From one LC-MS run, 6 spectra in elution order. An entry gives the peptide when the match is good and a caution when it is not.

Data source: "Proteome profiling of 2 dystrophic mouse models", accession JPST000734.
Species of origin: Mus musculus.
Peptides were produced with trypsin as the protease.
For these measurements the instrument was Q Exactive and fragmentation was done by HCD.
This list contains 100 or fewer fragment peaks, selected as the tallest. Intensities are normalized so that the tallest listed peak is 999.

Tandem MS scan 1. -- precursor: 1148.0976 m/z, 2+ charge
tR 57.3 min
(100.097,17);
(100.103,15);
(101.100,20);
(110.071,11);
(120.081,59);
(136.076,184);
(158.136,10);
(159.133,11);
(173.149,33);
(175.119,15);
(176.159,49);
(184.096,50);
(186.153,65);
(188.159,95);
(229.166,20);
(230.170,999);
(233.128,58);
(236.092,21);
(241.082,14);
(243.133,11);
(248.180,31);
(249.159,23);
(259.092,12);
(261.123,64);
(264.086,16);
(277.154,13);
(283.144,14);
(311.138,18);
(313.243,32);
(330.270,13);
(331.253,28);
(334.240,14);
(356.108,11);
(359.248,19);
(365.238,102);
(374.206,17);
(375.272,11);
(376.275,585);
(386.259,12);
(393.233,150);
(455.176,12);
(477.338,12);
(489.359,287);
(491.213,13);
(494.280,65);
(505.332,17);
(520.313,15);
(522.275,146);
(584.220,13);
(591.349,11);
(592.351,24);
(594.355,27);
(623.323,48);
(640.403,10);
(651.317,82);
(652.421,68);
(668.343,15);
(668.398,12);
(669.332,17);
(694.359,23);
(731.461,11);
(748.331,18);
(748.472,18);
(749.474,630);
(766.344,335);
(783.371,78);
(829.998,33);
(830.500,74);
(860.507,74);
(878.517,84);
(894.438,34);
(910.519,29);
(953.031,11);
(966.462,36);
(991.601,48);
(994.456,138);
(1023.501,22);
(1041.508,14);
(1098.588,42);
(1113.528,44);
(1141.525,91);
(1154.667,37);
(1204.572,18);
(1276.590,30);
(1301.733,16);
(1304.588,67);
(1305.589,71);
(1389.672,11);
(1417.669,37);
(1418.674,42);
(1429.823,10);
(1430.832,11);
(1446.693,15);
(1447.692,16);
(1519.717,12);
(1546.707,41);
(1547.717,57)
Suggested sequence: (tmt)-YEEDK(succ)FYLEPYLK(tmt)
Probability: 90%
Close rivals: none in contention
Formula: C104[13C]8H161N17[15N]2O32; Error: +1.8 ppm; Order not shown by the fragments: none
Annotation:
| m/z | ion |
|---|---|
| 230.170 | tag ion |
| 749.474 | y4 |
| 376.275 | y1 |
| 766.344 | b4 |
| 489.359 | y2 |
| 136.076 | Y immonium |
| 393.233 | b1 |
| 522.275 | b2 |
| 994.456 | b5 |
| 365.238 | a1 |
| 1141.525 | b6 |
| 878.517 | y5 |
| 651.317 | b3 |
| 860.507 | y5-H2O |
| 1305.589 | b7 13C |
| 652.421 | y3 |
| 1304.588 | b7 |
| 494.280 | a2 |
| 261.123 | int(PY) |
| 120.081 | F immonium |
| 233.128 | int(PY-CO) |
| 1547.717 | b9 13C |
| 991.601 | y6 |
| 623.323 | a3 |
| 1113.528 | a6 |
| 1418.674 | b8 13C |
| 1546.707 | b9 |
| 1154.667 | y7 |
| 1417.669 | b8 |
| 966.462 | a5 |
| 1276.590 | a7 |
| 249.159 | int(YL-CO) |
| 359.248 | y1-NH3 |
| 311.138 | int(FY) |
| 748.331 | b4-H2O |
| 374.206 | int(PYL) |
| 1301.733 | y8 |
| 241.082 | int(EE-H2O) |
| 283.144 | int(FY-CO) |
| 277.154 | int(YL) |
| 491.213 | int(DK(succ)F) |
| 259.092 | int(EE) |
| 243.133 | int(LE) |
| 1389.672 | a8 |
| 731.461 | y4-H2O |

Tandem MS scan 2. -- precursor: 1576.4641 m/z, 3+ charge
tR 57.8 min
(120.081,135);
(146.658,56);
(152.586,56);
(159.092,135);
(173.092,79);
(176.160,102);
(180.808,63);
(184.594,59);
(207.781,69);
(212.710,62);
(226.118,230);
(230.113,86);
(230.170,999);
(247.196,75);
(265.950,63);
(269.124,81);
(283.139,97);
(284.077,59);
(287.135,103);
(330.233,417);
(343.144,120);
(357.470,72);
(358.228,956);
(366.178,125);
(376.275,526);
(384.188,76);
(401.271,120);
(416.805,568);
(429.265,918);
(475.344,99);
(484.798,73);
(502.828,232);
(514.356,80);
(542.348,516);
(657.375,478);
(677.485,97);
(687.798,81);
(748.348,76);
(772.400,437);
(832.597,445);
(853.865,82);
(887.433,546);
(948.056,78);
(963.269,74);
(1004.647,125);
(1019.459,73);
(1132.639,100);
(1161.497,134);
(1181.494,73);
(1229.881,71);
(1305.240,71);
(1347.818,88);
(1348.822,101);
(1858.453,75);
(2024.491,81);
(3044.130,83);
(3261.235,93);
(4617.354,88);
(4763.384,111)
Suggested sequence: (tmt)-QAIDDDC(cam)NQTGQMTAGLLDWPQGTFASQVTLEGDK(tmt)VK(tmt) selected as M+2
Probability: 85%
Close rivals: none in contention
Formula: C195[13C]12H329N50[15N]3O68S2; Order not shown by the fragments: C7-N8, Q9-V29, T30-E32, G33-D34
Annotation:
| m/z | ion |
|---|---|
| 230.170 | tag ion |
| 358.228 | b1 |
| 429.265 | b2 |
| 416.805 | y3++ |
| 887.433 | b6 |
| 376.275 | y1 |
| 542.348 | b3 |
| 657.375 | b4 |
| 832.597 | y3 |
| 772.400 | b5 |
| 330.233 | a1 |
| 502.828 | y5++ |
| 226.118 | int(PQ) |
| 120.081 | F immonium |
| 159.092 | W immonium |
| 1161.497 | b8 |
| 1004.647 | y5 |
| 401.271 | a2 |
| 287.135 | int(QTG) |
| 1348.822 | y8 13C |
| 475.344 | y2 |
| 283.139 | int(PQG) |
| 1347.818 | y8 |
| 230.113 | int(QT) |
| 269.124 | int(QTG-H2O) |
| 514.356 | a3 |
| 173.092 | int(TA) |
| 384.188 | int(PQGT) |

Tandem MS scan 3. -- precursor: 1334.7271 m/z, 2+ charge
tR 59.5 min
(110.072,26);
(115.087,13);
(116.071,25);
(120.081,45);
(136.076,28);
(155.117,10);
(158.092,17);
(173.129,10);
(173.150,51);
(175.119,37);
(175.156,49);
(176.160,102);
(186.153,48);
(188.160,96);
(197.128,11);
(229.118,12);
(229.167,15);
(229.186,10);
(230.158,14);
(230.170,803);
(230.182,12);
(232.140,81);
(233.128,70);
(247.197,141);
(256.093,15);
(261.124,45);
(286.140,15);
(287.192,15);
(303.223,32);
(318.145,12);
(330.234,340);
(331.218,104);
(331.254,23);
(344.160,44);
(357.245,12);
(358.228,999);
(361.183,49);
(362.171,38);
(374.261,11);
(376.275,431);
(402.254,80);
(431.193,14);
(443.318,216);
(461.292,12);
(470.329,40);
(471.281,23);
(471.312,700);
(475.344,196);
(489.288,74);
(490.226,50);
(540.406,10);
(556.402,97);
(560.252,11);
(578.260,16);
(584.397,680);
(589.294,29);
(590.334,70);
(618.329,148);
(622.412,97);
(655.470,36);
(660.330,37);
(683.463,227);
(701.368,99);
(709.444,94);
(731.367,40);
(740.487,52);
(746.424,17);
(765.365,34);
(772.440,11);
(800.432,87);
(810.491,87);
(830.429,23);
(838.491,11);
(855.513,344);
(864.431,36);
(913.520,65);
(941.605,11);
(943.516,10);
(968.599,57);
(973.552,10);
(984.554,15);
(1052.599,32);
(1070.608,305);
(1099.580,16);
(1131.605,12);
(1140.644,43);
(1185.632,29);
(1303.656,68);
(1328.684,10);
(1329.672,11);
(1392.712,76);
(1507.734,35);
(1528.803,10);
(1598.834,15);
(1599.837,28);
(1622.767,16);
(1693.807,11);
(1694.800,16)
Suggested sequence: (tmt)-QILVGDIGDTVE(me)DPYTSFVK(tmt)
Probability: 90%
Close rivals: none in contention
Formula: C116[13C]8H196N24[15N]2O38; Error: -0.6 ppm; Order not shown by the fragments: G8-D9, T10-V11
Annotation:
| m/z | ion |
|---|---|
| 358.228 | b1 |
| 230.170 | tag ion |
| 471.312 | b2 |
| 584.397 | b3 |
| 376.275 | y1 |
| 855.513 | b6 |
| 330.234 | a1 |
| 1070.608 | y7 |
| 683.463 | b4 |
| 443.318 | a2 |
| 475.344 | y2 |
| 622.412 | y3 |
| 556.402 | a3 |
| 709.444 | y4 |
| 810.491 | y5 |
| 233.128 | int(PY-CO) |
| 968.599 | b7 |
| 740.487 | b5 |
| 261.124 | int(PY) |
| 120.081 | F immonium |
| 344.160 | int(PYT-H2O) |
| 1140.644 | b9 |
| 362.171 | int(PYT) |
| 655.470 | a4 |
| 1052.599 | y7-H2O |
| 1185.632 | y8 |
| 136.076 | Y immonium |
| 1099.580 | y18++ |
| 286.140 | int(GDI) |
| 1598.834 | b13 |
| 229.118 | int(DI) |
| 838.491 | b6-NH3 |
| 1328.684 | y9 |
| 1528.803 | y11 |
| 973.552 | y6 |

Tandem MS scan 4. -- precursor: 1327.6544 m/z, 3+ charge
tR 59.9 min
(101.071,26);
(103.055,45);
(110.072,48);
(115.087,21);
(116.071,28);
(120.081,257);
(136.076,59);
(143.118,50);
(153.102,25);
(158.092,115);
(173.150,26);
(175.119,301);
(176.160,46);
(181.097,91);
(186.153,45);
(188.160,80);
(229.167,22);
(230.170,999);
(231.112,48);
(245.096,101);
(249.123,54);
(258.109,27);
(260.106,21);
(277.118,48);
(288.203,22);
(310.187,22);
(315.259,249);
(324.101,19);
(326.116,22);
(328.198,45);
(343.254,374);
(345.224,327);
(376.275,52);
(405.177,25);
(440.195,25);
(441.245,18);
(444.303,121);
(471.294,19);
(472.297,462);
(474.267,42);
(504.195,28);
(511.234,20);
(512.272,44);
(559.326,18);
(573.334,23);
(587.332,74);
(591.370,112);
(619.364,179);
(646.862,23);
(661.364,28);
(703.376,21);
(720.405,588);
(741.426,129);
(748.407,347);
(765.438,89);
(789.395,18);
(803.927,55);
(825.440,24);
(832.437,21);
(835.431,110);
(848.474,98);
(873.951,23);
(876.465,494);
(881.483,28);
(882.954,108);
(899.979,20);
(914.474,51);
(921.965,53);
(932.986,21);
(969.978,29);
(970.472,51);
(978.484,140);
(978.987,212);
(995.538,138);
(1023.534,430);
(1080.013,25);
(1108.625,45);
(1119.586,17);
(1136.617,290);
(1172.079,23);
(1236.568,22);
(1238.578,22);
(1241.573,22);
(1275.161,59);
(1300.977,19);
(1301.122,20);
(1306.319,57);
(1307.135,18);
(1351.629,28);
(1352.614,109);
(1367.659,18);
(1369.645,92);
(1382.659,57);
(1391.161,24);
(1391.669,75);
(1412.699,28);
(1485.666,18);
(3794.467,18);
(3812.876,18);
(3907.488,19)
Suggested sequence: (tmt)-IEFEQFLPM(ox)MQAISN(deam)NK(tmt)DQGGYEDFVEGLR
Probability: 80%
Close rivals: (tmt)-IEFEQFLPM(ox)MQ(deam)AISNNK(tmt)DQGGYEDFVEGLR (10%); (tmt)-IEFEQFLPM(ox)MQAISNN(deam)K(tmt)DQGGYEDFVEGLR (5%)
Too few site-determining ions to place the modification firmly.
Annotation (first sequence):
| m/z | ion |
|---|---|
| 230.170 | tag ion |
| 720.405 | y6 |
| 876.465 | b5 |
| 472.297 | b2 |
| 1023.534 | b6 |
| 343.254 | b1 |
| 748.407 | b4 |
| 345.224 | y3 |
| 175.119 | y1 |
| 1136.617 | b7 |
| 120.081 | F immonium |
| 315.259 | a1 |
| 978.987 | y15++ 13C |
| 619.364 | b3 |
| 978.484 | y15++ |
| 995.538 | a6 |
| 444.303 | a2 |
| 158.092 | y1-NH3 |
| 591.370 | a3 |
| 835.431 | y7 |
| 1352.614 | y12-NH3 |
| 245.096 | int(PM(ox)) |
| 848.474 | a5 |
| 1369.645 | y12 |
| 587.332 | int(N(deam)NK(tmt)) |
| 136.076 | Y immonium |
| 1306.319 | parent-CH4SO+++ |
| 249.123 | int(EF-CO) |
| 970.472 | y15-NH3++ 13C |
| 277.118 | int(EF) |
| 1108.625 | a7 |
| 328.198 | y3-NH3 |
| 474.267 | y4 |
| 969.978 | y15-NH3++ |
| 504.195 | int(PM(ox)MQ) |
| 1351.629 | y12-H2O |
| 258.109 | int(EQ) |
| 101.071 | Q immonium |
| 405.177 | int(FEQ) |
| 573.334 | y5 |
| 1241.573 | y11 |
| 288.203 | y2 |
| 260.106 | int(MQ) |
| 703.376 | y6-NH3 |
| 1301.122 | y21++ |
| 1119.586 | b7-NH3 |

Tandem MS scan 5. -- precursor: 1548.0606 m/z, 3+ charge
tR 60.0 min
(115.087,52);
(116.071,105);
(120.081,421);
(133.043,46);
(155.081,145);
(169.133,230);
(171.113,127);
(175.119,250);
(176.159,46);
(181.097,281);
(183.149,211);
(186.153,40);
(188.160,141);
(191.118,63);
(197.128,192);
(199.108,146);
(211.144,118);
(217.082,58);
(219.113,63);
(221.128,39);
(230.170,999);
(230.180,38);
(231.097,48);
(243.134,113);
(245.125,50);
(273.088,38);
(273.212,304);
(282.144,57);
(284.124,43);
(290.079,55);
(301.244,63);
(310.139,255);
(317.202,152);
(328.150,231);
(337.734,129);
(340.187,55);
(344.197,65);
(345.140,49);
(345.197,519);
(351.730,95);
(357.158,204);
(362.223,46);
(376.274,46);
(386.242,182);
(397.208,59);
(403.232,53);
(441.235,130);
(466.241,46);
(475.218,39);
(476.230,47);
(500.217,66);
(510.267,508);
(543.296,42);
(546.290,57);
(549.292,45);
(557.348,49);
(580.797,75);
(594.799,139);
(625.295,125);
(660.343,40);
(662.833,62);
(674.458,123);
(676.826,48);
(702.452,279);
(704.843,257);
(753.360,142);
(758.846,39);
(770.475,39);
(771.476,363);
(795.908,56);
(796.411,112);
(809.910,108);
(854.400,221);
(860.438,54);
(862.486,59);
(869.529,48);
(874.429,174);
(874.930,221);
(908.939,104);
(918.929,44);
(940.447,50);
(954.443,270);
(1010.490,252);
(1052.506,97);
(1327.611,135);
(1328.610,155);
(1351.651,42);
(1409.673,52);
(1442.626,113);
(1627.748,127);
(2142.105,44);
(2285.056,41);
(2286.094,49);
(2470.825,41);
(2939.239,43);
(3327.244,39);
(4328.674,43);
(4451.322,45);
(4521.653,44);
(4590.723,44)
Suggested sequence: (tmt)-DK(tmt)C(cam)P(ox)C(cam)C(cam)YGPLEC(cam)PVFPTELAFALDTSEGVTQDTFSR
Probability: 10%
Close rivals: (tmt)-DK(tmt)C(cam)PC(cam)C(cam)YGP(ox)LEC(cam)PVFPTELAFALDTSEGVTQDTFSR (10%); (tmt)-DK(tmt)C(cam)PC(cam)C(cam)YGPLEC(cam)P(ox)VFPTELAFALDTSEGVTQDTFSR (10%)
Too few site-determining ions to place the modification firmly.
Annotation (first sequence):
| m/z | ion |
|---|---|
| 230.170 | tag ion |
| 345.197 | b1 |
| 510.267 | y4 |
| 120.081 | F immonium |
| 702.452 | b2 |
| 310.139 | int(PTE-H2O) |
| 1010.490 | y9 |
| 175.119 | y1 |
| 328.150 | int(PTE) |
| 854.400 | y7 |
| 357.158 | int(C(cam)PV) |
| 1328.610 | y12 13C |
| 317.202 | a1 |
| 1327.611 | y12 |
| 441.235 | int(PTEL) |
| 625.295 | y5 |
| 674.458 | a2 |
| 1442.626 | y13 |
| 351.730 | b2++ |
| 500.217 | int(PLEC(cam)) |
| 344.197 | int(PVF) |
| 397.208 | int(GPLE) |
| 862.486 | b3 |
| 340.187 | int(PLE) |
| 403.232 | int(LAFA) |
| 245.125 | y2-NH3 |
| 345.140 | int(TQD) |
| 133.043 | C(cam) immonium |
| 918.929 | b11-H2O++ |
| 475.218 | int(FPTE) |

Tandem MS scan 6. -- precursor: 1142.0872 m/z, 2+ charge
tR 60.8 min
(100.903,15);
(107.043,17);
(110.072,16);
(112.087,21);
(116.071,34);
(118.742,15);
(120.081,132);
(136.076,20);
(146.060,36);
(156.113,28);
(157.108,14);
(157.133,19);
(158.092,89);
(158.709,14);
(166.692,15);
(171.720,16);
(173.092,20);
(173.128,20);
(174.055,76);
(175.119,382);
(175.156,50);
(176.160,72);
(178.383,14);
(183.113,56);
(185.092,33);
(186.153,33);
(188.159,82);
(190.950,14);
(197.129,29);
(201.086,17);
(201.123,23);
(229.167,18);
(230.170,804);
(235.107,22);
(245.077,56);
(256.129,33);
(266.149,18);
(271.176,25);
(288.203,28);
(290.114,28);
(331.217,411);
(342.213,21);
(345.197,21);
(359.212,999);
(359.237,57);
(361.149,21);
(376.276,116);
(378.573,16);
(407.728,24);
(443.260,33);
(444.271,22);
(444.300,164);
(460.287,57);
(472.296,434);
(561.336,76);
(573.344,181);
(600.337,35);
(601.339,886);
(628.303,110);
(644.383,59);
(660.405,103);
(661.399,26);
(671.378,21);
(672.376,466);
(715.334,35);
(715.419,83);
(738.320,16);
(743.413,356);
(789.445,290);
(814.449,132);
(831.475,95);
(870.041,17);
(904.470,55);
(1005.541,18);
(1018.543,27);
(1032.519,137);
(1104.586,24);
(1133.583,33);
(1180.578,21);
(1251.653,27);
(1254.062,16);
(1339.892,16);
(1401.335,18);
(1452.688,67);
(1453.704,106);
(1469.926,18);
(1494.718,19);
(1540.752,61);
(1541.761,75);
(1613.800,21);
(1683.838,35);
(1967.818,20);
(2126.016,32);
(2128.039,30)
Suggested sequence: (tmt)-ELEAAAW(diox)FSLDEVTTALR
Probability: 90%
Close rivals: none in contention
Formula: C99[13C]4H160N23[15N]O34; Error: -1.5 ppm; Order not shown by the fragments: S9-L10
Annotation:
| m/z | ion |
|---|---|
| 359.212 | b1 |
| 601.339 | b3 |
| 230.170 | tag ion |
| 672.376 | b4 |
| 472.296 | b2 |
| 331.217 | a1 |
| 175.119 | y1 |
| 743.413 | b5 |
| 789.445 | y7 |
| 573.344 | a3 |
| 444.300 | a2 |
| 1032.519 | b7 |
| 120.081 | F immonium |
| 814.449 | b6 |
| 660.405 | y6 |
| 158.092 | y1-NH3 |
| 715.419 | a5 |
| 561.336 | y5 |
| 1541.761 | y13 13C |
| 1452.688 | y12-NH3 |
| 1540.752 | y13 |
| 644.383 | a4 |
| 359.237 | y3 |
| 460.287 | y4 |
| 245.077 | int(DE) |
| 183.113 | int(SL-H2O) |
| 904.470 | y8 |
| 443.260 | y4-NH3 |
| 1133.583 | parent-NH3++ |
| 288.203 | y2 |
| 290.114 | int(AW(diox)) |
| 1251.653 | y11 |
| 271.176 | y2-NH3 |
| 1104.586 | y10 |
| 201.123 | int(SL) |
| 235.107 | int(FS) |
| 112.087 | R-NH3 immonium |
| 342.213 | y3-NH3 |
| 361.149 | int(AAW(diox)) |
| 173.092 | int(TA) |
| 173.128 | int(SL-CO) |
| 1494.718 | b11 |
| 201.086 | int(EA) |
| 157.108 | y1-H2O |